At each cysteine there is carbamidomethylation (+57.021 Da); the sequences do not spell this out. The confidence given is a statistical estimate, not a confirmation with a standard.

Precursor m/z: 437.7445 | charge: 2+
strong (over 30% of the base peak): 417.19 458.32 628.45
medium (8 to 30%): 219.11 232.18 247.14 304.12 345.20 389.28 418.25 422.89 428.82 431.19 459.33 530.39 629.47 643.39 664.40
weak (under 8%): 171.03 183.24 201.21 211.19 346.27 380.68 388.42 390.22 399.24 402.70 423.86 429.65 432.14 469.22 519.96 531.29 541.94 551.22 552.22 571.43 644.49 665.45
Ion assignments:
- y2, 232.18
- y3, 345.20
- y4, 458.32
- y5, 571.43
- y6, 628.45
- b2, 247.14
- b3, 304.12
- b4, 417.19
- b5, 530.39
- b6, 643.39
- b4-H2O, 399.24
- a2, 219.11
- precursor-H2O 2+, 428.82
- b4 isotope, 418.25
- y4 isotope, 459.33
- b5 isotope, 531.29
- y6 isotope, 629.47
- b6 isotope, 644.49
Hits:
#1 DMGILIGR	0.99
PTMs: none; Elemental formula: C37H67N11O11S; Mass error: +0.3 ppm; Organism: Eubacterium limosum; Precursor neutral mass: 873.474 Da; Stretches of unproven order: D1-M2, G7-R8

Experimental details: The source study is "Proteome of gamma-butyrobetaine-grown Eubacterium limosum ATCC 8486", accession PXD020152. The analysed material came from Eubacterium limosum. Sample conditions: strain: ATCC 8486; genome: CP019962.1; material: cells; treatment: gamma-butyrobetaine as growth substrate; dose: 50 mM; medium: defined anaerobic low salt medium. The digestion used trypsin. The measurements were made on Orbitrap Fusion. Fragment tolerance: 0.5 m/z.